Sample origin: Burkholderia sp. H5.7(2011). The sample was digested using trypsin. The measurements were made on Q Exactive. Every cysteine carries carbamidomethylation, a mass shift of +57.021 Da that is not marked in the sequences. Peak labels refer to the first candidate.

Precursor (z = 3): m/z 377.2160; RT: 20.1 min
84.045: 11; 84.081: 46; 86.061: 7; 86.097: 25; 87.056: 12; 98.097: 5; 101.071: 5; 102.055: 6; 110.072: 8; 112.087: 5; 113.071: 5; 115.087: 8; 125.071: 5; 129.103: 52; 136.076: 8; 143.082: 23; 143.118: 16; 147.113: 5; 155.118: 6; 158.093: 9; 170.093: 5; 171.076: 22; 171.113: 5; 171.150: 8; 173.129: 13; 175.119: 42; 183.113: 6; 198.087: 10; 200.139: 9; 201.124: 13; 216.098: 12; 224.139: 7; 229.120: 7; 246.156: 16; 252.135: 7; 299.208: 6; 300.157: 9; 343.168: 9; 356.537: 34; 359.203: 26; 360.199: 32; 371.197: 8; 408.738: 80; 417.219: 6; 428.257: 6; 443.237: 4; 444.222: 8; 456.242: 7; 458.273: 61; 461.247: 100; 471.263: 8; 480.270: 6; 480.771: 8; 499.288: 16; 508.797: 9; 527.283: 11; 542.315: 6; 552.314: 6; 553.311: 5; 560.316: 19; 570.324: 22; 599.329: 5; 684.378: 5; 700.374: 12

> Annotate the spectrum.
y1 = 175.119, y2 = 246.156, y3 = 360.199, y4 = 461.247, y5 = 560.316, b2 = 200.139, b3 = 299.208, b5 = 499.288, b6 = 570.324, y1-NH3 = 158.093, y4-H2O = 443.237, y4-NH3 = 444.222, y7-H2O = 684.378, b2-NH3 = 183.113, b6-H2O = 552.314, int VEA = 300.157, imm E-H2O = 84.045, imm K-NH3 = 84.081, imm N = 87.056, imm E = 102.055, imm R-NH3 = 112.087

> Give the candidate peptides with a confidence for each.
{"AKVEAAVTNAR": "98%"}